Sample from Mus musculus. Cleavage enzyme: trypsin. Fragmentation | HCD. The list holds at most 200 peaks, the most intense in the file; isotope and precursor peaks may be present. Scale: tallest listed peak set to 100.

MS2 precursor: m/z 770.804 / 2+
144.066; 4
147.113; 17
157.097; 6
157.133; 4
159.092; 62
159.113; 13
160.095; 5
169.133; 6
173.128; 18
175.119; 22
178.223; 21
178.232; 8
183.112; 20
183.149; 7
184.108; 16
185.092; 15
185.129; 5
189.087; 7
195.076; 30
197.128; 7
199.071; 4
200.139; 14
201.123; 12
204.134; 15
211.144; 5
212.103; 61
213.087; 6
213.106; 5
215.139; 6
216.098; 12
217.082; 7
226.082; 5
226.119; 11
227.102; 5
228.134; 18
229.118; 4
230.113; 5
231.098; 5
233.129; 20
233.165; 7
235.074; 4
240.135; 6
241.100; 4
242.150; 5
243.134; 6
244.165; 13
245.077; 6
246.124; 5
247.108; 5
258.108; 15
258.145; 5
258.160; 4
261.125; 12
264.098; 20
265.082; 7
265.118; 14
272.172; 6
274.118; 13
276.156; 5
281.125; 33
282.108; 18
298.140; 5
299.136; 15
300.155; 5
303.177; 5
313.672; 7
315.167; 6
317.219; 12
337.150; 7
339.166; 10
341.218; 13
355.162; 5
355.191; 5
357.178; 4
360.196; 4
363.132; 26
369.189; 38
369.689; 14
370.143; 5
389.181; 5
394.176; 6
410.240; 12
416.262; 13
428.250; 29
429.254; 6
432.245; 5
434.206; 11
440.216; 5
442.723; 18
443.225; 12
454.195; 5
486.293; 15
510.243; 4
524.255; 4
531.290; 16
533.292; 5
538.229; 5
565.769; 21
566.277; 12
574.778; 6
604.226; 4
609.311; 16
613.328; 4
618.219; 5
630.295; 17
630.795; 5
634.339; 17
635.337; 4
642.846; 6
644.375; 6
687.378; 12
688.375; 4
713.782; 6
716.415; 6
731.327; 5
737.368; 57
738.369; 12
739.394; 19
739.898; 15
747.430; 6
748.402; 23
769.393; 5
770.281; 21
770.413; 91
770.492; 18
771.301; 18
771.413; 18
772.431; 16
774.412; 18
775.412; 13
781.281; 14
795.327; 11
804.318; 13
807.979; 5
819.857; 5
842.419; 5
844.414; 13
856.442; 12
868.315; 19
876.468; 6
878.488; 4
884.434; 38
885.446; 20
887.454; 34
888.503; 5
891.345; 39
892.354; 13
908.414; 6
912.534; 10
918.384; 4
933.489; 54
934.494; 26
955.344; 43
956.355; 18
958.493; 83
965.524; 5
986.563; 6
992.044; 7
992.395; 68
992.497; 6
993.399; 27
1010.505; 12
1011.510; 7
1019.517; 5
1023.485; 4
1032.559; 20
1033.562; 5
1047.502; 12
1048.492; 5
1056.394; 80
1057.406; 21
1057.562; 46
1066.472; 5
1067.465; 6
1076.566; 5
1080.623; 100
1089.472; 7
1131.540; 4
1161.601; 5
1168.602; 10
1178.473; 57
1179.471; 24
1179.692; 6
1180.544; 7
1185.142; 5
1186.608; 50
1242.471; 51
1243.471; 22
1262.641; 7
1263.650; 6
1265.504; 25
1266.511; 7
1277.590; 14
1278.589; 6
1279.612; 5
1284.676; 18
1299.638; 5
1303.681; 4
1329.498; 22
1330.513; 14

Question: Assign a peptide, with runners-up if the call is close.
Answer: NPSWTSSYM[Oxidation]C[Methylthio]FR
ID confidence: 99%

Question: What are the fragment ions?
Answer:
| m/z | ion |
|---|---|
| 175.119 | y(1)+ |
| 618.219 | y(4)+ |
| 781.281 | y(5)+ |
| 868.315 | y(6)+ |
| 955.344 | y(7)+ |
| 1056.394 | y(8)+ |
| 1242.471 | y(9)+ |
| 1329.498 | y(10)+ |
| 713.782 | y(11)++ |
| 212.103 | b(2)+ |
| 299.136 | b(3)+ |
| 804.318 | y(6)-CH4SO+ |
| 891.345 | y(7)-CH4SO+ |
| 992.395 | y(8)-CH4SO+ |
| 1178.473 | y(9)-CH4SO+ |
| 1265.504 | y(10)-CH4SO+ |
| 195.076 | b(2)-NH3+ |
| 281.125 | b(3)-H2O+ |
| 282.108 | b(3)-NH3+ |
| 184.108 | a(2)+ |
| 159.092 | immonium W |
| 160.095 | immonium W 13C |
| 213.106 | b(2)+ 13C |
| 892.354 | y(7)-CH4SO+ 13C |
| 956.355 | y(7)+ 13C |
| 993.399 | y(8)-CH4SO+ 13C |
| 1057.406 | y(8)+ 13C |
| 1179.471 | y(9)-CH4SO+ 13C |
| 1243.471 | y(9)+ 13C |
| 1266.511 | y(10)-CH4SO+ 13C |
| 1330.513 | y(10)+ 13C |
Apparently also in the isolation window: GGLQEVADQLDLQR, 2+, precursor 771.40. Ions: b(3)+ 228.134, y(2)+ 303.177, y(3)+ 416.262, y(4)+ 531.290, y(5)+ 644.375, y(6)+ 772.431, y(7)+ 887.454, y(8)+ 958.493, b(10)+ 1011.510, y(9)+ 1057.562, y(10)+ 1186.608